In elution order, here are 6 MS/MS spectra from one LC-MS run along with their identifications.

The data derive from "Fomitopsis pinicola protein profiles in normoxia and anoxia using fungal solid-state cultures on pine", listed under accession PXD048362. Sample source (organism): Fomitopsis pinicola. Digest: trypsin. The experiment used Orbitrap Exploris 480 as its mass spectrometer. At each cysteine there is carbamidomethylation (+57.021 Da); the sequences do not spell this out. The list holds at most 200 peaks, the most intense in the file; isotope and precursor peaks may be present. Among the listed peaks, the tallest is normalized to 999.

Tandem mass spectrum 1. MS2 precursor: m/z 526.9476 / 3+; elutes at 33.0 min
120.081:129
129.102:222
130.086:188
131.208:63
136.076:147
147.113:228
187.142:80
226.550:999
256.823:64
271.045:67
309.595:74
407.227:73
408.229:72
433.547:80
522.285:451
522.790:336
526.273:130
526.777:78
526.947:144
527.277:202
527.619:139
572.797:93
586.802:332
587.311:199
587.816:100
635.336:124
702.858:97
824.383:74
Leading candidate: RREPYLLDEPYK
Assignment confidence: probable
Modified residues: none
Measured neutral mass: 1577.821 Da
Assigned peaks: y1+ (147.113), y3+ (407.227), b8++ (522.285), b9++ (586.802), b10++ (635.336), y1-H2O+ (129.102), y1-NH3+ (130.086), y11-H2O++ (702.858), prec+++ (526.947), immonium Y (136.076), b8++ 13C (522.790), prec+++ 13C (527.277)

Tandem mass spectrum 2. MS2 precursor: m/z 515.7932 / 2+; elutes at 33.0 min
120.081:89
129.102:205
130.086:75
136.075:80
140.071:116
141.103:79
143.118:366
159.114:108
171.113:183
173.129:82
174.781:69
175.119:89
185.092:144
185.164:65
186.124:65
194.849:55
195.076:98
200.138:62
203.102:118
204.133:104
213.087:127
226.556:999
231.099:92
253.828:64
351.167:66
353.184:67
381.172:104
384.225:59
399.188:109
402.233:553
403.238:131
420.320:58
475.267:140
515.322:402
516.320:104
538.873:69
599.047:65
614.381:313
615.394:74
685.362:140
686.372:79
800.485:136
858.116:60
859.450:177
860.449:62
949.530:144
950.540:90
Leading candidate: ETSVVLPTGK
Assignment confidence: probable
Modified residues: none
Measured neutral mass: 1029.572 Da
Assigned peaks: y2+ (204.133), y4+ (402.233), y6+ (614.381), y8+ (800.485), b2+ (231.099), y1-H2O+ (129.102), y1-NH3+ (130.086), y2-H2O+ (186.124), y4-H2O+ (384.225), b2-H2O+ (213.087), b4-H2O+ (399.188), a2+ (203.102), y4+ 13C (403.238)

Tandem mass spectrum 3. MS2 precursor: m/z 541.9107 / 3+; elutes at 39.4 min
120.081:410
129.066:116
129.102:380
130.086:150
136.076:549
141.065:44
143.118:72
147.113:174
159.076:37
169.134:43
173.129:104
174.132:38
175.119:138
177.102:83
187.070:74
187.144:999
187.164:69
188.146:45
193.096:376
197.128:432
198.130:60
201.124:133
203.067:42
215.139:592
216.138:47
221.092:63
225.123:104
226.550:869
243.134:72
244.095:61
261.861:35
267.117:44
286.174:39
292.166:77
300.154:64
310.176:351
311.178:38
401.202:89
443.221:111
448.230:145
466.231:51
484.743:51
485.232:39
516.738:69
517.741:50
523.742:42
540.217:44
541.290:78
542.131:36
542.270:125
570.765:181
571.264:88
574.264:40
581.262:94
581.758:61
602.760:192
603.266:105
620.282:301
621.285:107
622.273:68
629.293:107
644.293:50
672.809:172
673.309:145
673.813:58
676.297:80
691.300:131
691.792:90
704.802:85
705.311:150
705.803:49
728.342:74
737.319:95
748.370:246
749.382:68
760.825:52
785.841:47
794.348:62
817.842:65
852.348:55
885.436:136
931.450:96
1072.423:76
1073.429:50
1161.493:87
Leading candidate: EIGYDDSSKGFDYK
Assignment confidence: confident
Modified residues: none
Measured neutral mass: 1622.710 Da
Assigned peaks: y1+ (147.113), y2+ (310.176), y5+ (629.293), y8+ (931.450), y8++ (466.231), y9++ (523.742), y10+ (1161.493), y10++ (581.262), y12++ (691.300), b2+ (243.134), b3+ (300.154), y1-H2O+ (129.102), y1-NH3+ (130.086), y2-H2O+ (292.166), b2-H2O+ (225.123), a2+ (215.139), immonium F (120.081), immonium Y (136.076), y2+ 13C (311.178), y10++ 13C (581.758)

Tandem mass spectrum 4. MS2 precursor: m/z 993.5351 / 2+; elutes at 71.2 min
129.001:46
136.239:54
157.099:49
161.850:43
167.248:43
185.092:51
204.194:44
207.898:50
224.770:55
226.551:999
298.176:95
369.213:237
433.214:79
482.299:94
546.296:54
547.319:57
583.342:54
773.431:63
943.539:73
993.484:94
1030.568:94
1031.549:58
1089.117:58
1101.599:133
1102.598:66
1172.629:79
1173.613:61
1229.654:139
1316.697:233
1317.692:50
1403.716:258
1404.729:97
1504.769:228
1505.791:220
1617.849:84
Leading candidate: SPLALTSSGAASGIQVLSNGR
Assignment confidence: confident
Modified residues: none
Source protein: Dipeptidyl-peptidase V (FOMPIDRAFT_96641, S8EPY5)
Measured neutral mass: 1985.056 Da
Assigned peaks: y4+ (433.214), y5+ (546.296), y7+ (773.431), y9+ (943.539), y10+ (1030.568), y11+ (1101.599), y12+ (1172.629), y13+ (1229.654), y14+ (1316.697), y15+ (1403.716), y16+ (1504.769), y17+ (1617.849), b2+ (185.092), b3+ (298.176), b4+ (369.213), b5+ (482.299), b6+ (583.342), a2+ (157.099), y11+ 13C (1102.598), y14+ 13C (1317.692), y15+ 13C (1404.729)

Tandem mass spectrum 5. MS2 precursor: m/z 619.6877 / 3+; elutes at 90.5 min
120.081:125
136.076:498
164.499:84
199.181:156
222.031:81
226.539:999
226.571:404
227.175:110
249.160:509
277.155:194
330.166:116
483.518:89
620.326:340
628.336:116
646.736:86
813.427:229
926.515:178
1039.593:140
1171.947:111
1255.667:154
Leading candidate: YIILVSELLNASSHAVK
Assignment confidence: probable
Modified residues: none
Measured neutral mass: 1856.041 Da
Assigned peaks: y6+ (628.336), y8+ (813.427), y9+ (926.515), y10+ (1039.593), y12+ (1255.667), b2+ (277.155), a2+ (249.160), internal-II-CO (199.181), internal-II (227.175), internal-SEL (330.166), immonium Y (136.076)

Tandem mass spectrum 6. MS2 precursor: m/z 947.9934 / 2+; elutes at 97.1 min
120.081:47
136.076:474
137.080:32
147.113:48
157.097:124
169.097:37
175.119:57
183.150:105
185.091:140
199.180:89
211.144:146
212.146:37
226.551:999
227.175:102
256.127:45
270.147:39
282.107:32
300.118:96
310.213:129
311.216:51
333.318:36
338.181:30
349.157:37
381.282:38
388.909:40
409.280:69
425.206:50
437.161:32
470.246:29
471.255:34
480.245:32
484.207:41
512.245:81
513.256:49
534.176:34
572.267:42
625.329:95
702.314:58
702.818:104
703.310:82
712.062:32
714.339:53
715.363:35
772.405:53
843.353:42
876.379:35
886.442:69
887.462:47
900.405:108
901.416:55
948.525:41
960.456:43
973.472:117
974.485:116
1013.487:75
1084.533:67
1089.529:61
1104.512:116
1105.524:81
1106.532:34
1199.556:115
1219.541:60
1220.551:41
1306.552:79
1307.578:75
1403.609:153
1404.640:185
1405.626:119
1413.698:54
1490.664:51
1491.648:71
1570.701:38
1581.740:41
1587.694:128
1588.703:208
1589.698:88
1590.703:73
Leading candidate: LISPATLDAIGEAAFDYK
Assignment confidence: confident
Modified residues: none
Source protein: Cytochrome P450 (FOMPIDRAFT_1160380, S8EC42)
Measured neutral mass: 1893.972 Da
Assigned peaks: y1+ (147.113), y3+ (425.206), y4+ (572.267), y6+ (714.339), y8+ (900.405), y9+ (1013.487), y10+ (1084.533), y11+ (1199.556), y13+ (1413.698), b2+ (227.175), a2+ (199.180), internal-SPA (256.127), internal-PAT (270.147), immonium F (120.081), immonium Y (136.076), immonium Y 13C (137.080), y8+ 13C (901.416)